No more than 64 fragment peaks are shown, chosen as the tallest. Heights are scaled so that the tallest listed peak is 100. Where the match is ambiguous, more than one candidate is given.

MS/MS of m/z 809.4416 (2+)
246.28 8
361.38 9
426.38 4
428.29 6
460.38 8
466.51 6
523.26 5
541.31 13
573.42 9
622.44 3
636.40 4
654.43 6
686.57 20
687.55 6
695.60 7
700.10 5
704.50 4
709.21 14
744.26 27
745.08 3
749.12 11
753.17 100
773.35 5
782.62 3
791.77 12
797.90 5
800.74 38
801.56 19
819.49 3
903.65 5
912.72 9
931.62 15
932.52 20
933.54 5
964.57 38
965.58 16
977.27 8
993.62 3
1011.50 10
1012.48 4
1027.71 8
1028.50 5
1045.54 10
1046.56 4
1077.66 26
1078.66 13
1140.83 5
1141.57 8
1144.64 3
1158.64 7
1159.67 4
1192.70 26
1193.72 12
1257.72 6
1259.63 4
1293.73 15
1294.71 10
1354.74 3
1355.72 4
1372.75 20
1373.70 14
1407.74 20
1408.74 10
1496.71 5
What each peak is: 246.28 -> y2, 361.38 -> y3, 460.38 -> y4, 573.42 -> y5, 686.57 -> y6, 801.56 -> y7, 964.57 -> y8, 1077.66 -> y9, 1192.70 -> y10, 1293.73 -> y11, 1407.74 -> y12, 704.50 -> y12^2, 753.17 -> y13^2, 426.38 -> b4, 541.31 -> b5, 654.43 -> b6, 932.52 -> b8, 1045.54 -> b9, 1158.64 -> b10, 1257.72 -> b11, 1372.75 -> b12, 523.26 -> b5-18, 636.40 -> b6-18, 1027.71 -> b9-18, 1141.57 -> b10-17, 1354.74 -> b12-18, 1355.72 -> b12-17, 800.74 -> prec-18^2, 687.55 -> y6+i, 933.54 -> b8+i, 965.58 -> y8+i, 1046.56 -> b9+i, 1078.66 -> y9+i, 1159.67 -> b10+i, 1193.72 -> y10+i, 1294.71 -> y11+i, 1373.70 -> b12+i, 1408.74 -> y12+i
Rank 1: LPNTDLYDLLVDVK
Conf.: 99%
Elemental formula: C74H120N16O24; Monoisotopic mass: 1616.8661 Da; Matched intensity: 75%; Neutral mass: 1616.869 Da

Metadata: Species listed for the study: Bathymodiolus thermophilus and Bathymodiolus azoricus. Recorded for this sample: material: gill tissue. The sample was digested using trypsin. Fragments were measured at unit resolution, so match them within 0.5 m/z.